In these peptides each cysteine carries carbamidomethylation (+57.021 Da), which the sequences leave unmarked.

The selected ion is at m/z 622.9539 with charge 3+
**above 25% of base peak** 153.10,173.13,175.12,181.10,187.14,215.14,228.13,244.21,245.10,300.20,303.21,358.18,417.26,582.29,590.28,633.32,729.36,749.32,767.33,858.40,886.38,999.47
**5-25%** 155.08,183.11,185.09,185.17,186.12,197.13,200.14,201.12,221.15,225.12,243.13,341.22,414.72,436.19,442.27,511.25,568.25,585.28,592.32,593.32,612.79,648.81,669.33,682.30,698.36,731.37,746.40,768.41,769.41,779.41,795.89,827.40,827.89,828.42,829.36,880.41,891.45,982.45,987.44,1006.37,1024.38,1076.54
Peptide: IEHNEGSLEEFANSYK
Confidence in the match: 90%
Close rivals: none
PTMs: none
Elemental formula: C81H119N21O30
Monoisotopic mass: 1865.8432 Da
Error: -1.8 ppm
Cleavages seen: 7 of 15
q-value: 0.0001
Precursor neutral mass: 1865.840 Da
Peak labels:
a2: 215.14
b2-H2O: 225.12
b2: 243.13
y4: 511.25
y5: 582.29
y10-H2O++: 585.28
y6: 729.36
b7-H2O: 749.32
b7: 767.33
y7: 858.40
b8: 880.41
y8: 987.44

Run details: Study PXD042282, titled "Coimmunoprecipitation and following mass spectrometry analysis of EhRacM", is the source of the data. Taxonomy: Entamoeba histolytica HM-1:IMSS. Sample conditions: strain: HM-1:IMSS; material: trophozoites; genotype: HA-EhRacM overexpression; treatment: DSP crosslinking; medium: BIS medium; extract: anti-HA co-immunoprecipitation eluate. Cleavage enzyme: trypsin. Mass spectrometer: Orbitrap Fusion Lumos.